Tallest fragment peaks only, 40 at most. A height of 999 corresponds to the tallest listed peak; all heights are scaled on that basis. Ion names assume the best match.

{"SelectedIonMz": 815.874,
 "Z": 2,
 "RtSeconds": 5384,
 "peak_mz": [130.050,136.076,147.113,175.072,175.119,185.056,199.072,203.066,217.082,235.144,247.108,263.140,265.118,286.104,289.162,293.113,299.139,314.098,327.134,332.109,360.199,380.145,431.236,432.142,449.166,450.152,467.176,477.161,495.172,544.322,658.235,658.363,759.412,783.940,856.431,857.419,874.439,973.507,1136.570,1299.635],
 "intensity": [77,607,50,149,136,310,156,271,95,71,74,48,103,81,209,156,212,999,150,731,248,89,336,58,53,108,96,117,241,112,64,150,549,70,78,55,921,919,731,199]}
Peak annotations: 136.076 -> Y immonium, 175.072 -> a2, 175.119 -> y1, 185.056 -> b2-H2O, 199.072 -> int. SE-H2O, 203.066 -> b2, 217.082 -> int. SE, 235.144 -> int. YV-CO, 263.140 -> int. YV, 265.118 -> int. EY-CO, 289.162 -> y3, 293.113 -> int. EY, 299.139 -> int. YY-CO, 314.098 -> b3-H2O, 327.134 -> int. YY, 332.109 -> b3, 360.199 -> y4, 380.145 -> int. SEY, 431.236 -> y5, 467.176 -> a4, 477.161 -> b4-H2O, 495.172 -> b4, 544.322 -> y6, 658.235 -> b5, 658.363 -> y7, 759.412 -> y8, 856.431 -> y9-H2O, 857.419 -> y9-NH3, 874.439 -> y9, 973.507 -> y10, 1136.570 -> y11, 1299.635 -> y12
Top candidate: DSEYYVDTNIAAGGR
P(correct): 99%
Molecular formula: C69H103N19O27
Monoisotopic mass: 1629.7271 Da
Species: Caenorhabditis elegans
Neutral mass: 1629.733 Da

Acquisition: The study's record names Caenorhabditis elegans and Homo sapiens. The proteins had been digested by trypsin. Data were collected with HCD fragmentation on Q Exactive HF.